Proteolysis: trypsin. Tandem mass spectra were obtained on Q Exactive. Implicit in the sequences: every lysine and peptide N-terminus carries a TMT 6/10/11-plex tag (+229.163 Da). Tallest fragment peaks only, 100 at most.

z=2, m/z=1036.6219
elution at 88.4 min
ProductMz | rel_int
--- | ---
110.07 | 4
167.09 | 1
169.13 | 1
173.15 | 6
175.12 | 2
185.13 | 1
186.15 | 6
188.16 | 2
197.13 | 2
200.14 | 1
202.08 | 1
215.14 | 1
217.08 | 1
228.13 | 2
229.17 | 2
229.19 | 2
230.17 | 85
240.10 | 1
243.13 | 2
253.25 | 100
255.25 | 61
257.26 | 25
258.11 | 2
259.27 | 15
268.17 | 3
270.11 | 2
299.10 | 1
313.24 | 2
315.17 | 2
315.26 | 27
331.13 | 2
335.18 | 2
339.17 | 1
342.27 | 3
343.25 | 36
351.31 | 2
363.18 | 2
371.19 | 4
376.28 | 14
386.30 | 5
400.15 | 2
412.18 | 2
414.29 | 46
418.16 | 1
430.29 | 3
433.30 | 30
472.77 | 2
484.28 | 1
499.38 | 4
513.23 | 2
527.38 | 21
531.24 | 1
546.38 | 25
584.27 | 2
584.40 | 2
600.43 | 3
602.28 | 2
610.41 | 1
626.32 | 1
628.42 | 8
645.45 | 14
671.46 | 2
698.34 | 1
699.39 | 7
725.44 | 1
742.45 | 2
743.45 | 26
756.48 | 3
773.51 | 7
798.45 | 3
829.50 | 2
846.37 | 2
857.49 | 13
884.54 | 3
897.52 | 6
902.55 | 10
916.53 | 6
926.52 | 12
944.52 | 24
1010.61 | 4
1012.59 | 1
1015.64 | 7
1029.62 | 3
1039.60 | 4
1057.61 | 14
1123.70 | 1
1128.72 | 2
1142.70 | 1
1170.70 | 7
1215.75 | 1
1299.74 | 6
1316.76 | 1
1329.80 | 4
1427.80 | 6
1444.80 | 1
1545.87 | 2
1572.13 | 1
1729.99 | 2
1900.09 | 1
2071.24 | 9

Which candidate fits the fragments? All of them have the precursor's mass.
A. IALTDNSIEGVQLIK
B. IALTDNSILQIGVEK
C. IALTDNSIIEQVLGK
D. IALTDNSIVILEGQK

C

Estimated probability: 99%
Annotated peaks: 376.28: y1+, 433.30: y2+, 546.38: y3+, 645.45: y4+, 773.51: y5+, 902.55: y6+, 1015.64: y7+, 1128.72: y8+, 1215.75: y9+, 1329.80: y10+, 1545.87: y12+, 1729.99: y14+, 343.25: b1+, 414.29: b2+, 527.38: b3+, 628.42: b4+, 743.45: b5+, 857.49: b6+, 944.52: b7+, 1057.61: b8+, 1170.70: b9+, 1299.74: b10+, 1427.80: b11+, 756.48: y5-NH3+, 884.54: y6-H2O+, 610.41: b4-H2O+, 725.44: b5-H2O+, 926.52: b7-H2O+, 1039.60: b8-H2O+, 315.26: a1+, 386.30: a2+, 499.38: a3+, 600.43: a4+, 829.50: a6+, 916.53: a7+, 1029.62: a8+, 1142.70: a9+, 185.13: internal AL, 197.13: internal LT-H2O, 200.14: internal QV-CO, 202.08: internal NS, 215.14: internal LT, 217.08: internal TD, 228.13: internal QV, 240.10: internal EQ-H2O, 243.13: internal IE, 258.11: internal EQ, 315.17: internal NSI, 331.13: internal TDN, 371.19: internal IEQ, 418.16: internal TDNS, 484.28: internal IIEQ, 230.17: tag ion